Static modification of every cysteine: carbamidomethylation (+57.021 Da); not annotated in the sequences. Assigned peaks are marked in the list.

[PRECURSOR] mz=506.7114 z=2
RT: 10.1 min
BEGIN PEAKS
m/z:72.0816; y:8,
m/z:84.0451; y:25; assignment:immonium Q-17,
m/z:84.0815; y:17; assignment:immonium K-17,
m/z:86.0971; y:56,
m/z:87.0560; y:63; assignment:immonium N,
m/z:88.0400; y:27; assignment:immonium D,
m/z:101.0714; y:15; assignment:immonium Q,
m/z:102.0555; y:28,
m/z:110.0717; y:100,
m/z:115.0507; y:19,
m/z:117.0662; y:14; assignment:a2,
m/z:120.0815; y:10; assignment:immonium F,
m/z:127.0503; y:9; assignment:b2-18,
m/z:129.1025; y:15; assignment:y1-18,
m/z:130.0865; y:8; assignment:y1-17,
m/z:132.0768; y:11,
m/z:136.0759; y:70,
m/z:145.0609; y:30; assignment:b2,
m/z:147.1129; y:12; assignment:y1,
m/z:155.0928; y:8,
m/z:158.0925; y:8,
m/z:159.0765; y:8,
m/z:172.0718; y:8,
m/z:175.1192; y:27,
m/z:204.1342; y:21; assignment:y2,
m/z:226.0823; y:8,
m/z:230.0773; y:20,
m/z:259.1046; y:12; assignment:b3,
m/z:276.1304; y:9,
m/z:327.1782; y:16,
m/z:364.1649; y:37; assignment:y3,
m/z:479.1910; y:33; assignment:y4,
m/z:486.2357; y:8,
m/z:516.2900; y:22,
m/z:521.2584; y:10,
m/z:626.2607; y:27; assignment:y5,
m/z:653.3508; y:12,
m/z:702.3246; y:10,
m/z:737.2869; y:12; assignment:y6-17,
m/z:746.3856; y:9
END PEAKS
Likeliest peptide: SGNQFDCGK [0.99]
Chemical formula: C40H61N13O16S; Cleavages seen: 7 of 8; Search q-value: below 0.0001

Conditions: Protein digestion was performed with trypsin. The data were collected using HCD fragmentation.